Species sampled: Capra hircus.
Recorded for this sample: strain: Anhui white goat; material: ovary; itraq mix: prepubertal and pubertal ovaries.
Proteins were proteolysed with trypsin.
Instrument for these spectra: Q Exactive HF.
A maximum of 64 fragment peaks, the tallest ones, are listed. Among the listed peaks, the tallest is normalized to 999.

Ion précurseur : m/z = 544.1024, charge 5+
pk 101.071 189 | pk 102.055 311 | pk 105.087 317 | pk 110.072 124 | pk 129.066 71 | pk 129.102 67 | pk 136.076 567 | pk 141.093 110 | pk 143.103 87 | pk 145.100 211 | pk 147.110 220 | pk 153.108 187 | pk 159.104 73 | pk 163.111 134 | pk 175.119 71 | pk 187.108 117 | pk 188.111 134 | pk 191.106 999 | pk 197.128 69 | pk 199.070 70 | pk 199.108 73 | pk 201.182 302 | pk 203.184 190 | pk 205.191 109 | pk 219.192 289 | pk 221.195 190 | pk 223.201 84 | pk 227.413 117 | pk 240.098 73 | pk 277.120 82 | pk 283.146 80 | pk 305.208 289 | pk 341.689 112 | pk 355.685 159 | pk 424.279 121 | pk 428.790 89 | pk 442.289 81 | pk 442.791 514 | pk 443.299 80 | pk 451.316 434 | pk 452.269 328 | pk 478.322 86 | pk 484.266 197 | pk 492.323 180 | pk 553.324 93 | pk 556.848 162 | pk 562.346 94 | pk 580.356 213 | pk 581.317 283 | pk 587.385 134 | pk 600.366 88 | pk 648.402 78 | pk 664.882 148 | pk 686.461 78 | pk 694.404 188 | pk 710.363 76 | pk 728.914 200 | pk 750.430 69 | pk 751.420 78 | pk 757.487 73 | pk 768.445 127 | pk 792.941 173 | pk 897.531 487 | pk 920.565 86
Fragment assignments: y1 451.316 | y2 580.356 | b2^2+ 442.791 | b3^2+ 492.323 | b4^2+ 556.848 | b5^2+ 600.366 | b6^2+ 664.882 | b7^2+ 728.914 | b8^2+ 792.941 | y2-H2O 562.346 | a1 424.279 | immonium Q 101.071 | immonium E 102.055 | immonium Y 136.076
Proposed sequence: [iTRAQ8plex]-FK[iTRAQ8plex]VESEQQYFEIEK[iTRAQ8plex] [99%]
Modifications: an iTRAQ 8-plex tag on the N-terminus, an iTRAQ 8-plex tag on K2 and an iTRAQ 8-plex tag on K14 | Chemical formula: C104[13C]21H194N27[15N]3O36 | Calculated mass: 2715.4888 Da | Share of listed intensity explained: 30% | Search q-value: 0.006 | Stretches of unproven order: F1-K2, Y9-I12